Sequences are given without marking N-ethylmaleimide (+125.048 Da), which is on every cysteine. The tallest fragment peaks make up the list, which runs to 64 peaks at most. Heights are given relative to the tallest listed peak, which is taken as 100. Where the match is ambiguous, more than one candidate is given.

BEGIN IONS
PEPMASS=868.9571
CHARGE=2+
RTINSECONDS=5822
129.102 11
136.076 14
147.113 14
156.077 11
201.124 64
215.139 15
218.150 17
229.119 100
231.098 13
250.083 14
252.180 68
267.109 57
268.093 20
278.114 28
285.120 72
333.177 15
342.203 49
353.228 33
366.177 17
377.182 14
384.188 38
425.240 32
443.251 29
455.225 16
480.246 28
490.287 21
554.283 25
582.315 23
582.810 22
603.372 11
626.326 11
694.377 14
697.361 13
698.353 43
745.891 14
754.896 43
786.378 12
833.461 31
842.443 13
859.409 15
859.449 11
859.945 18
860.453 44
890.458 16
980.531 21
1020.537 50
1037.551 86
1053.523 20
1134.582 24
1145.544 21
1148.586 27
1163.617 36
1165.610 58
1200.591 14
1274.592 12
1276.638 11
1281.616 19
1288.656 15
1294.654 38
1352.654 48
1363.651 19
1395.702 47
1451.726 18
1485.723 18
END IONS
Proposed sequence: DILTEQGFTEIHTPK[+8.0142]
Confidence in the match: 99%
Other possibilities: none
Modified residues: a heavy SILAC label on K15
Error: +7.2 ppm
Explained intensity: 51%
Backbone bonds with an ion: 11 of 14
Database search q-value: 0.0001
Assignments: 229.119 = b2, 1037.551 = y9, 252.180 = y2, 201.124 = a2, 1165.610 = y10, 342.203 = b3, 1395.702 = y12, 754.896 = y13^2+, 698.353 = y12^2+, 1294.654 = y11, 353.228 = y3, 425.240 = b4-H2O, 833.461 = y7, 443.251 = b4, 1148.586 = y10-NH3, 554.283 = b5-H2O, 490.287 = y4, 980.531 = y8, 859.945 = precursor-H2O^2+, 1485.723 = b13, 215.139 = internal LT, 745.891 = y13-H2O^2+, 231.098 = internal TE, 603.372 = y5, 1276.638 = y11-H2O

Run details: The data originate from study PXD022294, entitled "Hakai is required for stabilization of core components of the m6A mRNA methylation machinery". Sample from Drosophila melanogaster. Sample conditions: strain: S2R+; material: cells; silac mix: Hakai knockdown (heavy) vs lacZ control knockdown (light), forward. Enzymatic digestion was performed using trypsin. The peptide ions were fragmented by HCD; the mass spectrometer was Q Exactive Plus.